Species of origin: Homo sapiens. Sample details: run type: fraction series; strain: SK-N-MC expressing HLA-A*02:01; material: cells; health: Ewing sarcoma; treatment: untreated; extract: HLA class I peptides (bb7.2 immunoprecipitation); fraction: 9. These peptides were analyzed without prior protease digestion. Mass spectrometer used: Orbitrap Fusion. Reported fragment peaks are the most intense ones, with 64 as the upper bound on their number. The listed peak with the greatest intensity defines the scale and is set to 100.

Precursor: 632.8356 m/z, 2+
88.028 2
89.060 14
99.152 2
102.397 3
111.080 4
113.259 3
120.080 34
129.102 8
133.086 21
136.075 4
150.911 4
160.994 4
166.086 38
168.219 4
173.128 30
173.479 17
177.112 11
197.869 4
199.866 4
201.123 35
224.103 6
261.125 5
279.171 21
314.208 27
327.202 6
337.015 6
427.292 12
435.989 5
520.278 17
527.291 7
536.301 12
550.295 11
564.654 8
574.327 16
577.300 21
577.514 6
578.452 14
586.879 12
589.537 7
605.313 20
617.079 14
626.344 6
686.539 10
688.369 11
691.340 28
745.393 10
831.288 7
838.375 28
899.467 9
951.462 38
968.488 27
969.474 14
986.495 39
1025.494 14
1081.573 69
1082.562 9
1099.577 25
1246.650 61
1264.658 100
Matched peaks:
166.086	y1
279.171	y2
520.278	y5
577.300	y6
691.340	y7
838.375	y8
951.462	y9
201.123	b2
314.208	b3
427.292	b4
574.327	b5
688.369	b6
745.393	b7
899.467	b9
986.495	b10
1099.577	b11
968.488	b10-H2O
969.474	b10-NH3
1081.573	b11-H2O
1082.562	b11-NH3
173.128	a2
1264.658	parent
261.125	int(LM[Oxidation])
120.080	imm F
Putative peptide: SLLLM[Oxidation]NGPGSLF (0.99)
Error: +2.6 ppm; Intensity explained: 66%; Bond coverage: 9 of 11; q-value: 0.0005; Source protein: Zinc finger CCCH domain-containing protein 7A (ZC3H7A, Q8IWR0); Protein positions: 388-399; Residues the ladder does not order: S1-L2, P8-G9